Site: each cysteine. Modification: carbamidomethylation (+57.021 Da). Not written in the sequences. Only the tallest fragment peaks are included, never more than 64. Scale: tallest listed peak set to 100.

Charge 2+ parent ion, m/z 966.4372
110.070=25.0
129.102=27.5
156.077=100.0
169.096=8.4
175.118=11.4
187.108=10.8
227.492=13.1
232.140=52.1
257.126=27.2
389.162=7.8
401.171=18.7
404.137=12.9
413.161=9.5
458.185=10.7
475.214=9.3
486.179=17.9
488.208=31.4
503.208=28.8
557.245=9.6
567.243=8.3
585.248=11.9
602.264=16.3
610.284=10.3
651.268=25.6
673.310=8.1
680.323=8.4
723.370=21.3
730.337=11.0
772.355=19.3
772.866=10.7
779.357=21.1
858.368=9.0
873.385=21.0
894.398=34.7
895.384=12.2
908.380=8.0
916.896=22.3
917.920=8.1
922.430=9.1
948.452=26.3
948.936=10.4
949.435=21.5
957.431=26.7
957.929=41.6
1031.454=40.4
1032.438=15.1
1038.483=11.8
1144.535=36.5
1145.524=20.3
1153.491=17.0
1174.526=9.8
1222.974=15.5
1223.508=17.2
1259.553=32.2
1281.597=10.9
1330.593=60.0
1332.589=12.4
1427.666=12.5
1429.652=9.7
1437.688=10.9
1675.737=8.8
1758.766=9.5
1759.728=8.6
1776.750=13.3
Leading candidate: VSSDNVADLHDKYSGSTH
Probability correct: 0.99
Could also be: none close
Molecular formula: C80H122N24O32
Calculated mass: 1930.8657 Da
Intensity explained: 66%
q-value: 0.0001
Source protein: Proteasome subunit beta type-5 (PSMB5, Q32KL2)
What each peak is:
156.077,y1
257.126,y2
401.171,y4
488.208,y5
651.268,y6
779.357,y7
894.398,y8
1031.454,y9
1144.535,y10
1259.553,y11
1330.593,y12
1429.652,y13
772.355,y14 2+
873.385,y16 2+
916.896,y17 2+
187.108,b2
389.162,b4
503.208,b5
602.264,b6
673.310,b7
1038.483,b10
1153.491,b11
1281.597,b12
1675.737,b16
908.380,y17-NH3 2+
169.096,b2-H2O
486.179,b5-NH3
585.248,b6-NH3
1427.666,b13-NH3
1758.766,b17-H2O
475.214,a5
957.431,precursor-H2O 2+
957.929,precursor-NH3 2+
404.137,int. SSDN
110.070,Imm-H

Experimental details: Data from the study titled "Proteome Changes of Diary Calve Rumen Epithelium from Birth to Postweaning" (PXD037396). Material from Bos taurus was analysed. Sample conditions: strain: Holstein; material: rumen epithelium. Proteolysis: trypsin. Acquisition details: instrument Q Exactive HF, fragmentation HCD.